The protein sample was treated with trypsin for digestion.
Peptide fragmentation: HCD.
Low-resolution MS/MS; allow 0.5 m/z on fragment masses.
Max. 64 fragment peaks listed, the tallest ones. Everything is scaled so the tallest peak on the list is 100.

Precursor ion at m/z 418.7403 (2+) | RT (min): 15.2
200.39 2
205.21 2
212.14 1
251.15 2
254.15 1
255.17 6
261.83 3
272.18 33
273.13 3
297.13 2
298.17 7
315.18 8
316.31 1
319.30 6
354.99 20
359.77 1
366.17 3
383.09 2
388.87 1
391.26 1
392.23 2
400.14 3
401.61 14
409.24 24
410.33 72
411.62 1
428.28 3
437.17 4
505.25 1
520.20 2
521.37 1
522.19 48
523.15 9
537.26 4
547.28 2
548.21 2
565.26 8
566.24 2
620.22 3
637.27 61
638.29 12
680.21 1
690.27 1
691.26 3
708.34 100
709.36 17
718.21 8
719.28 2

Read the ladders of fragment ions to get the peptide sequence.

Precursor: m/z 418.7403; charge: 2+; neutral mass: 835.466 Da.

With water plus a proton (19.018) as the starting point, the y ladder from the C-terminus reads:
y2 272.18: +253.16 = maybe P + R; order not shown
y3 409.24: +137.06 = H
y4 522.19: +112.95 = L/I
y5 637.27: +115.08 = D
y6 708.34: +71.07 = A
What is left from the last y ion to MH+: 128.13 = K/Q

Starting from a proton (1.007), the b series reads from the N-terminus:
b 315.18: +314.17 = maybe K/Q + W; order not shown
b 428.28: +113.10 = L/I
b 565.26: +136.98 = H
Subtracting water and the last b ion from MH+: 253.20 = maybe P + R; order not shown

Combined: (K/Q)ADLH[253.16]. These steps give only the mass of each gap. Leu and Ile weigh the same, so both are written L.

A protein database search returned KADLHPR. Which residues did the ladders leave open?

- PR: calculated 253.154, observed 253.16
Calculated mass 835.466 Da; observed 835.466 Da.

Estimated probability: 99%
Matched peaks: 255.17 (y2-NH3), 261.83 (y4²⁺), 272.18 (y2), 298.17 (b3-NH3), 315.18 (b3), 319.30 (y5²⁺), 354.99 (y6²⁺), 392.23 (y3-NH3), 409.24 (y3), 428.28 (b4), 522.19 (y4), 523.15 (y4+i), 537.26 (a5), 548.21 (b5-NH3), 565.26 (b5), 566.24 (b5+i), 620.22 (y5-NH3), 637.27 (y5), 638.29 (y5+i), 691.26 (y6-NH3), 708.34 (y6), 709.36 (y6+i)